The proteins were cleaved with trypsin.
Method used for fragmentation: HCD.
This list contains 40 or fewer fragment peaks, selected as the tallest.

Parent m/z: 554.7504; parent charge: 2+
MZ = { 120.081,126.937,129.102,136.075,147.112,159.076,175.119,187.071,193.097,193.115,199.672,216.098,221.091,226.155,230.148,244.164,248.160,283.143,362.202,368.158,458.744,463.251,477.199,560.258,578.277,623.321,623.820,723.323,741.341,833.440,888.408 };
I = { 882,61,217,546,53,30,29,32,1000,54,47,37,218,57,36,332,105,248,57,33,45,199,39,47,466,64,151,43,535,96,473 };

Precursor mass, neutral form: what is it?
It is 1107.486 Da, since (m/z − 1.00728) × 2 gives that value.

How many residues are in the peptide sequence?
It has 9 residues.

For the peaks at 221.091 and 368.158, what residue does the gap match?
That is a gap of 147.067, so it matches phenylalanine (F) (residue mass 147.068).

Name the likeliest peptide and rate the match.
GYFYDTNTK
Probability: 99%

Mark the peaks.
120.08 imm(F)
129.10 y1-H2O
136.08 imm(Y)
147.11 y1
193.10 a2
216.10 internal TN
221.09 b2
230.15 y2-H2O
248.16 y2
362.20 y3
368.16 b3
463.25 y4
578.28 y5
723.32 y6-H2O
741.34 y6
888.41 y7

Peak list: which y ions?
y1, y2, y3, y4, y5, y6 and y7.

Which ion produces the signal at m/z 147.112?
The ion y1 gives the peak at m/z 147.112; it corresponds to the last residue (K), charge 1+.

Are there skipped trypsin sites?
None present.